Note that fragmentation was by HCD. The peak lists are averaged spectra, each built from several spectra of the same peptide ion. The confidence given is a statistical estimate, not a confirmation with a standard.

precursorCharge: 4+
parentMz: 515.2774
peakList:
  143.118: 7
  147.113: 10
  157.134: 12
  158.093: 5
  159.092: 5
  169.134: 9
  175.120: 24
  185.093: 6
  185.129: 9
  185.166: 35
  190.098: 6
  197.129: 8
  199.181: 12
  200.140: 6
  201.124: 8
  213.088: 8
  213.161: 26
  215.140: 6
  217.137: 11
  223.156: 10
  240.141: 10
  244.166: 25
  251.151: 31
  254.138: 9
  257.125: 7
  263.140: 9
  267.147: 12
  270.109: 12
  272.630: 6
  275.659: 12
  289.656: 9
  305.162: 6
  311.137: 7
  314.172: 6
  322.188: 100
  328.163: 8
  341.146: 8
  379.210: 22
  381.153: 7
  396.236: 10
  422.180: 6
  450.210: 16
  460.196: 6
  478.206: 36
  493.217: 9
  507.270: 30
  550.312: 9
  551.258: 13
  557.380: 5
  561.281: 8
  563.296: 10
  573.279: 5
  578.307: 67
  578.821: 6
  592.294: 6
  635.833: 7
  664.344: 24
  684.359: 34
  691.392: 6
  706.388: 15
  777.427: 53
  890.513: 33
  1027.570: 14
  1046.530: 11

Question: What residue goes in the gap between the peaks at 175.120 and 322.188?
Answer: They sit 147.068 apart, and that matches phenylalanine (F) (residue mass 147.068).

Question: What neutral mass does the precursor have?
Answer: Taking the proton mass 1.00728 off the m/z and then multiplying by 4 gives 2057.080 Da.

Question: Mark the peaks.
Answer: y1 +R = 175.120 | y2 +F = 322.188 | y4 +ND = 551.258 | y5 +I = 664.344 | y6 +L = 777.427 | y7 +I = 890.513 | y8 +H = 1027.570 | y11^2 +DGA = 635.833 | y12^2 +P = 684.359 | b2 +LH = 251.151 | b3 +Q = 379.210 | b4 +Q = 507.270 | b4^2 = 254.138 | b5 +A = 578.307 | b5^2 = 289.656 | b6 +L = 691.392 | y1-NH3 = 158.093 | y2-NH3 = 305.162 | b5-NH3 = 561.281 | a2 = 223.156 | a5 = 550.312 | internal AL-CO = 157.134 | internal PD-CO = 185.093 | internal AL = 185.129 | internal PD = 213.088 | internal QQ = 257.125 | internal PDG = 270.109 | internal QQA = 328.163 | internal PDGA = 341.146 | internal DGAH = 381.153 | internal PDGAH = 478.206

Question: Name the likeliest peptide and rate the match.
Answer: LHQQALPDGAHILINDFR
Confidence in the match: 99%
Could also be: none found

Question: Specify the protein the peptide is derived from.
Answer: Putative cellulose biosynthesis protein BcsQ (bcsQ, P37655), residues 149 to 166.

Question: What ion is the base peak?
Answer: Assignment for m/z 322.188: y2, i.e. the last 2 residues (FR), charge 1+.

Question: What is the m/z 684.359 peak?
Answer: The annotation at m/z 684.359 is y12^2, which stands for the last 12 residues (PDGAHILINDFR), charge 2+.

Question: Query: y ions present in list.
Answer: y1, y2, y4, y5, y6, y7, y8, y11 and y12.